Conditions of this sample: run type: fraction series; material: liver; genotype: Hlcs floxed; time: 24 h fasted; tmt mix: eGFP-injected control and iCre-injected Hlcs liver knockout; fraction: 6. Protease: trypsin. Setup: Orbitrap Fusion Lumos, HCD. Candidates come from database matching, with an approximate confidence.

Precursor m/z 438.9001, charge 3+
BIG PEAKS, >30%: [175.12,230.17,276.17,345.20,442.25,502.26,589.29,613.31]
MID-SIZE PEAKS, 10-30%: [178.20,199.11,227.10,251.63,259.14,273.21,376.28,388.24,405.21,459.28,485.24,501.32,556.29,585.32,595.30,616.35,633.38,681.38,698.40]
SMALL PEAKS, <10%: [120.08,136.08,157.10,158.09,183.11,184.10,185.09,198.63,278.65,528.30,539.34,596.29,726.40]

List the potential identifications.
(+229.16)-DPNGLSPETR
Chance of being right: 0.99

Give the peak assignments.
y1 at 175.12, y2 at 276.17, y3 at 405.21, y4 at 502.26, y4++ at 251.63, y5 at 589.29, b1 at 345.20, b2 at 442.25, b3 at 556.29, b4 at 613.31, b5 at 726.40, y1-NH3 at 158.09, y2-NH3 at 259.14, y4-NH3 at 485.24, b4-H2O at 595.30, b4-NH3 at 596.29, a3 at 528.30, a4 at 585.32, a5 at 698.40, internal SP-CO at 157.10, internal SP at 185.09, internal PE-CO at 199.11, internal PE at 227.10, whole tag at 230.17

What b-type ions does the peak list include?
b1, b2, b3, b4 and b5.

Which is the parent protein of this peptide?
Retinol-binding protein 4 (Rbp4, Q00724), residues 158 to 167.